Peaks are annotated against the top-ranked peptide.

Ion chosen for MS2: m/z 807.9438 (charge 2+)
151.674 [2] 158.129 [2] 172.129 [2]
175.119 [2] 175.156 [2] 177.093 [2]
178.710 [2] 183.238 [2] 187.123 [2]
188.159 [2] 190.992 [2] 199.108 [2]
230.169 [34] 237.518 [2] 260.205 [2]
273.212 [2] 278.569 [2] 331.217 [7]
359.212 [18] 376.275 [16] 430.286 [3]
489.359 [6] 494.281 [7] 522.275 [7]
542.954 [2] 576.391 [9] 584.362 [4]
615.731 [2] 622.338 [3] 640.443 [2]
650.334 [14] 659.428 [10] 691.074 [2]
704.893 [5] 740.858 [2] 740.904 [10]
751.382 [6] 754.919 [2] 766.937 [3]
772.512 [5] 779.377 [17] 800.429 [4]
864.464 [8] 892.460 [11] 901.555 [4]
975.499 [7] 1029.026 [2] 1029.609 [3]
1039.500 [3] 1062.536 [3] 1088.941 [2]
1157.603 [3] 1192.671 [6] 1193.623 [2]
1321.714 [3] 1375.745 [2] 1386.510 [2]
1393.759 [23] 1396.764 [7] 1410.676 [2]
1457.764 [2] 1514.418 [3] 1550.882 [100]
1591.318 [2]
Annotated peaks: 230.17 [whole tag], 359.21 [b1], 779.38 [b4], 376.28 [y1], 650.33 [b3], 892.46 [b5], 659.43 [y4-CH4SO], 576.39 [y3], 864.46 [a5], 331.22 [a1], 494.28 [a2], 522.28 [b2], 975.50 [b6-CH4SO], 489.36 [y2], 1192.67 [y8-CH4SO], 751.38 [a4], 772.51 [y5-CH4SO], 901.56 [y6-CH4SO], 622.34 [a3], 1062.54 [b7-CH4SO], 1039.50 [b6], 1029.61 [y7-CH4SO]
Suggested sequence: [+229.1629]-EYQELM[+15.9949]SLK[+229.1629] - 0.99
Modifications: a TMT 6/10/11-plex tag on the N-terminus, oxidation on M6 and a TMT 6/10/11-plex tag on K9
Chemical formula: C66[13C]8H121N13[15N]2O22S
Calculated monoisotopic mass: 1613.8740 Da
Matched intensity: 47%
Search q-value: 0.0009
Protein: Keratin, type II cytoskeletal 71 (Krt71, Q9R0H5)
Position in protein: 415-423
Observed mass: 1613.873 Da

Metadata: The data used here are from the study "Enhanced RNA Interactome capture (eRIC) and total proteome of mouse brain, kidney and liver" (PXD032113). Taxonomy: Mus musculus. Recorded for this sample: strain: C57BL/6J; genotype: wild type. The protease used was trypsin. Acquisition instrument: Orbitrap Fusion Lumos.